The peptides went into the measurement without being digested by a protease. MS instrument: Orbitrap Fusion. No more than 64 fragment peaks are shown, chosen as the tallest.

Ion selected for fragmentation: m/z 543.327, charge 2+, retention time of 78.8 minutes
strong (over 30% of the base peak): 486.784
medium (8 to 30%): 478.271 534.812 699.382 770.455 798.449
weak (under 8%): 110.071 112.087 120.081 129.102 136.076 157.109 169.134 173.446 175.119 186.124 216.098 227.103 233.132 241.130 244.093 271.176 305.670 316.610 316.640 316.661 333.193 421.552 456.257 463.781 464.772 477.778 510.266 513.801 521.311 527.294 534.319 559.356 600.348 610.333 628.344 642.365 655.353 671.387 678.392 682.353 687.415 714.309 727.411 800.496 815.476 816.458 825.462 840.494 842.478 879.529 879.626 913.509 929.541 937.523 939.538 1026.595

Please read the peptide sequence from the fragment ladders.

The precursor at m/z 543.327 with charge 2+ has a neutral mass of 1084.639 Da.

y ladder, read from the C-terminal end, beginning with water plus a proton (19.018):
y? 559.356: +540.338 = a stretch of undetermined residues
y? 687.415: +128.059 = Q
y? 800.496: +113.081 = L/I
y? 929.541: +129.045 = E
Delta mass, final y ion to intact peptide (MH+): 156.11 = R

b fragments, read from the N-terminus, starting with one proton (1.007):
b? 527.294: +526.287 = a stretch of undetermined residues
b? 628.344: +101.050 = T
b? 699.382: +71.038 = A
b? 798.449: +99.067 = V
From the final b ion to the whole peptide (MH+ minus water): 269.19 = a gap consistent with L/I + R

That gives RELQTAV[269.19 Da]; these steps do not settle the rest. L stands for leucine or isoleucine, which have the same mass.

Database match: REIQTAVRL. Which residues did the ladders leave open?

Gap 269.19 -> RL (269.185)
Whole peptide: calculated 1084.635 Da, measured 1084.639.

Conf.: near certain, 99%
Fragment annotation:
y5 559.356
y6 687.415
y7 800.496
y8 929.541
b4 527.294
b5 628.344
b6 699.382
b7 798.449
b8²⁺ 477.778
y2-NH3 271.176
b4-NH3 510.266
b5-H2O 610.333
b5-H2O²⁺ 305.670
b6-NH3 682.353
b8-NH3 937.523
a5 600.348
a6 671.387
a7 770.455
precursor-H2O²⁺ 534.319
precursor-NH3²⁺ 534.812
immonium R-NH3 112.087